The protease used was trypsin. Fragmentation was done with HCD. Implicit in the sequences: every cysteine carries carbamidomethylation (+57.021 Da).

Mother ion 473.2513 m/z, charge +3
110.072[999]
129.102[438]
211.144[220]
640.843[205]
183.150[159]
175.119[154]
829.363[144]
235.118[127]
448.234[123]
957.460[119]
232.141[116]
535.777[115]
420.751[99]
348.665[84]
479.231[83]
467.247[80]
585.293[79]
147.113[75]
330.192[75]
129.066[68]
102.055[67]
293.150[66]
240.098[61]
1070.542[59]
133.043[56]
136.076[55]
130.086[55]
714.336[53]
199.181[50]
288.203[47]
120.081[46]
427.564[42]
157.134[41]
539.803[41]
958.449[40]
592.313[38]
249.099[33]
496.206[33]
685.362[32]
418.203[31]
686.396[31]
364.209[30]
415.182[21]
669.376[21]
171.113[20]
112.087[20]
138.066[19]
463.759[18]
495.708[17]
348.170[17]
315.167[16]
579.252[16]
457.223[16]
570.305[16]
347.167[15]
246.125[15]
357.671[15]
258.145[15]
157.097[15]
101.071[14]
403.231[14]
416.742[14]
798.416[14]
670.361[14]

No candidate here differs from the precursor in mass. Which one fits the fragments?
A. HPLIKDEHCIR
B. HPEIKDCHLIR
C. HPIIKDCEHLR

HPLIKDEHCIR, choice A.

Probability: 0.99
Marked peaks: 175.119 is y1; 288.203 is y2; 448.234 is y3; 585.293 is y4; 293.150 is y4^2; 714.336 is y5; 357.671 is y5^2; 829.363 is y6; 415.182 is y6^2; 957.460 is y7; 479.231 is y7^2; 1070.542 is y8; 535.777 is y8^2; 592.313 is y9^2; 640.843 is y10^2; 427.564 is y10^3; 235.118 is b2; 348.665 is y5-H2O^2; 330.192 is b3-H2O; 686.396 is b6-H2O; 467.247 is precursor-H2O^3; 183.150 is int(PL-CO); 211.144 is int(PL); 102.055 is imm. E; 110.072 is imm. H; 112.087 is imm. R-NH3; 133.043 is imm. C(cam)